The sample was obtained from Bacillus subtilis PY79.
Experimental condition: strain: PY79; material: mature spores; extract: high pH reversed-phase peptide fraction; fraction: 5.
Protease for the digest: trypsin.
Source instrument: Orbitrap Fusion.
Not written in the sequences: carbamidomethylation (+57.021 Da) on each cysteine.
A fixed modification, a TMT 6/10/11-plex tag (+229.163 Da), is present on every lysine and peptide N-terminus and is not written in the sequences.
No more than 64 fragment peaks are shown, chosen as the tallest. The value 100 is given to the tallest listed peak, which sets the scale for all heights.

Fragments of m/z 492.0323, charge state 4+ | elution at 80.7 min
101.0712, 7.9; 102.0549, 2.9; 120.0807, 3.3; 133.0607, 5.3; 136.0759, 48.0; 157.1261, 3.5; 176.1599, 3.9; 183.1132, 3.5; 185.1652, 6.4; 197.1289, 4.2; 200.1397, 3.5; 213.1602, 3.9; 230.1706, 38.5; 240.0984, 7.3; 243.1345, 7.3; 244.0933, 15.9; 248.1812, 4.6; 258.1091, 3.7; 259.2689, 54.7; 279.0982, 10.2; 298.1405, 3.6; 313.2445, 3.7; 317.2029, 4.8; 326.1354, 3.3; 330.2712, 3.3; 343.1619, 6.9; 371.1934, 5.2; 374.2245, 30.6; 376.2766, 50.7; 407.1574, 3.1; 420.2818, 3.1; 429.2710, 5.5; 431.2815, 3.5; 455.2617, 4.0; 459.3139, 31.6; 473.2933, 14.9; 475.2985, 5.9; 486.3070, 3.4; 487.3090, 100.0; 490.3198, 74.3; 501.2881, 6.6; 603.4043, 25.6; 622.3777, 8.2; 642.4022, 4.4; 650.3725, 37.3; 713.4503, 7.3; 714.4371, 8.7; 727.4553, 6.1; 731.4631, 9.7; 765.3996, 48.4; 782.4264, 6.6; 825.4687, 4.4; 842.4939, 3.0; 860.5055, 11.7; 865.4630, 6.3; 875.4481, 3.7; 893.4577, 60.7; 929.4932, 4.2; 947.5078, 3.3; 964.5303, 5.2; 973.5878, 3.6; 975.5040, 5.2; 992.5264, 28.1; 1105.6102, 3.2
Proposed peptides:
1) SGLYDQVIEQLNK (99%)
Molecular formula: C82[13C]8H147N19[15N]2O27 | Precursor error: +0.8 ppm | Intensity explained: 82% | Organism: Bacillus subtilis | Precursor neutral mass: 1964.100 Da | Residues whose order the peaks leave open: none
Fragment annotation: 101.0712 -> imm Q | 102.0549 -> imm E | 136.0759 -> imm Y | 185.1652 -> int VI-CO | 213.1602 -> int VI | 230.1706 -> intact tag | 240.0984 -> int EQ-H2O | 243.1345 -> int IE | 244.0933 -> int DQ | 258.1091 -> int EQ | 279.0982 -> int YD | 317.2029 -> b1 | 343.1619 -> int DQV | 371.1934 -> int IEQ | 374.2245 -> b2 | 376.2766 -> y1 | 407.1574 -> int YDQ | 459.3139 -> a3 | 473.2933 -> y2-NH3 | 487.3090 -> b3 | 490.3198 -> y2 | 603.4043 -> y3 | 622.3777 -> a4 | 650.3725 -> b4 | 713.4503 -> y4-H2O | 714.4371 -> y4-NH3 | 731.4631 -> y4 | 765.3996 -> b5 | 842.4939 -> y5-H2O | 860.5055 -> y5 | 865.4630 -> a6 | 875.4481 -> b6-H2O | 893.4577 -> b6 | 964.5303 -> a7 | 973.5878 -> y6 | 975.5040 -> b7-NH3 | 992.5264 -> b7 | 1105.6102 -> b8